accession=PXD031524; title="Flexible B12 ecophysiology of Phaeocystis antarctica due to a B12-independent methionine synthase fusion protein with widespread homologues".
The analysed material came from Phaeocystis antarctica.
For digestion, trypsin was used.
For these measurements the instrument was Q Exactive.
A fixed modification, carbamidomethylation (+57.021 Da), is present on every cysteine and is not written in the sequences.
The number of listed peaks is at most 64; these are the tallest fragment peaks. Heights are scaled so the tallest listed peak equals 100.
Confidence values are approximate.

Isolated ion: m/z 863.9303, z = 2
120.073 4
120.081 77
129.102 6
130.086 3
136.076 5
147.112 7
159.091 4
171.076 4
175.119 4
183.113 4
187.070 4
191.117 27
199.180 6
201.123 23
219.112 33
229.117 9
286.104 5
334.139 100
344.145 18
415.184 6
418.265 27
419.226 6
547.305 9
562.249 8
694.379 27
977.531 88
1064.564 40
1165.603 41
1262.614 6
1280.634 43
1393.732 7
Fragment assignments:
m/z 147.11: y1 +K
m/z 418.27: y4 +TGI
m/z 547.31: y5 +E
m/z 694.38: y6 +F
m/z 977.53: y9 +PSV
m/z 1064.56: y10 +S
m/z 1165.60: y11 +T
m/z 1280.63: y12 +D
m/z 1393.73: y13 +L
m/z 219.11: b2 +FA
m/z 334.14: b3 +D
m/z 562.25: b5 +LD
m/z 129.10: y1-H2O
m/z 130.09: y1-NH3
m/z 1262.61: y12-H2O
m/z 191.12: a2
m/z 187.07: internal AD
m/z 201.12: internal DL-CO
m/z 229.12: internal DL
m/z 344.15: internal DLD
m/z 415.18: internal ADLD
m/z 120.08: Imm-F
Likeliest peptide: FADLDTSPSVFETGIK
Match confidence: very high, 99%
Precursor mass error: -0.0 ppm; Intensity explained: 94%; Bond coverage: 10 of 15; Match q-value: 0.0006; Protein match: ATP synthase subunit beta (atpB, G9FI98); Location: 123-138; Protein's organism: Phaeocystis antarctica; Neutral mass: 1725.846 Da; Peptide ends: one end was not made by the enzyme; Stretches of unproven order: F1-A2, P8-V10, T13-I15